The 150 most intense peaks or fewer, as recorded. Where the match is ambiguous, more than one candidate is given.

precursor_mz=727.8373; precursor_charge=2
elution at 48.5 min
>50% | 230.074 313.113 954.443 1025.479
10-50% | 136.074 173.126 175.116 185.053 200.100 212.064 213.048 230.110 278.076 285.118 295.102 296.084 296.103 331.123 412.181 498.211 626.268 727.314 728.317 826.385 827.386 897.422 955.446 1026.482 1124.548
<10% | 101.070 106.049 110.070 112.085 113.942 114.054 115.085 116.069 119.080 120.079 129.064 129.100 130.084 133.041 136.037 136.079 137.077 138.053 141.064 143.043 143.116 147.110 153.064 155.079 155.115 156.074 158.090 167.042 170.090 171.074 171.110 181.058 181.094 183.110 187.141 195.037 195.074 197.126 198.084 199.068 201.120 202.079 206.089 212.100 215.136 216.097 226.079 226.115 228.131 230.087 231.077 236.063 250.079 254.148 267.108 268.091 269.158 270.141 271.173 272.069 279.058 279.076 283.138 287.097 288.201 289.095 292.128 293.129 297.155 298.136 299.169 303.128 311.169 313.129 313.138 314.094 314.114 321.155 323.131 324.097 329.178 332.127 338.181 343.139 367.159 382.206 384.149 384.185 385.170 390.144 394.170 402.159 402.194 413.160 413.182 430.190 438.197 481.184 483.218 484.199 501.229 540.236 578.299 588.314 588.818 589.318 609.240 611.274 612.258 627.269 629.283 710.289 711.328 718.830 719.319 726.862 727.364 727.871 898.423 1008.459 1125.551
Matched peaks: 175.116 = y1+ +R, 338.181 = y2+ +Y, 498.211 = y3+ +C(+57.02), 626.268 = y4+ +Q, 826.385 = y6+ +VT, 897.422 = y7+ +A, 954.443 = y8+ +G, 1025.479 = y9+ +A, 1124.548 = y10+ +V, 230.074 = b2+ +DN, 331.123 = b3+ +T, 430.190 = b4+ +V, 501.229 = b5+ +A, 629.283 = b7+ +GA, 158.090 = y1-NH3+, 321.155 = y2-NH3+, 481.184 = y3-NH3+, 609.240 = y4-NH3+, 710.289 = y5-NH3+, 1008.459 = y9-NH3+, 212.064 = b2-H2O+, 213.048 = b2-NH3+, 313.113 = b3-H2O+, 314.094 = b3-NH3+, 412.181 = b4-H2O+, 413.160 = b4-NH3+, 483.218 = b5-H2O+, 484.199 = b5-NH3+, 540.236 = b6-H2O+, 611.274 = b7-H2O+, 612.258 = b7-NH3+, 711.328 = b8-NH3+, 202.079 = a2+, 303.128 = a3+, 402.194 = a4+, 718.830 = p-H2O++, 719.319 = p-NH3++, 129.064 = internal AG, 143.116 = internal VA-CO, 171.110 = internal VA, 173.126 = internal TV-CO, 183.110 = internal TV-H2O, 198.084 = internal NT-H2O, 200.100 = internal AGA, 201.120 = internal TV, 212.100 = internal TQ-H2O, 216.097 = internal NT, 228.131 = internal VAG, 230.110 = internal TQ, 289.095 = internal QC(+57.02), 296.103 = internal C(+57.02)Y-CO, 299.169 = internal VAGA, 311.169 = internal VTQ-H2O, 324.097 = internal C(+57.02)Y, 329.178 = internal VTQ, 390.144 = internal TQC(+57.02), 101.070 = imm Q, 112.085 = imm R-NH3, 133.041 = imm C(cam), 136.074 = imm Y, 137.077 = imm Y iso1, 231.077 = b2+ iso1, 332.127 = b3+ iso1, 413.182 = b4-H2O+ iso1, 627.269 = y4+ iso1, 827.386 = y6+ iso1, 898.423 = y7+ iso1, 955.446 = y8+ iso1, 1026.482 = y9+ iso1, 1125.551 = y10+ iso1
Hits:
- DNTVAGAVTQC(+57.02)YR - 99%
Modifications: carbamidomethylation on C11
Formula: C59H95N19O22S
Monoisotopic mass: 1453.6620 Da
Precursor error: -1.3 ppm
Backbone bonds with an ion: 10 of 12
Precursor neutral mass: 1453.660 Da

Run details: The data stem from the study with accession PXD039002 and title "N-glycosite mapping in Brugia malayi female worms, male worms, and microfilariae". Species of origin: Brugia malayi. The sample: material: microfilariae; time: microfilariae; treatment: PNGase F deglycosylation in 18O water; extract: total tryptic peptides (no enrichment). The protease used was trypsin. The instrument was Q Exactive, and the fragmentation method was HCD.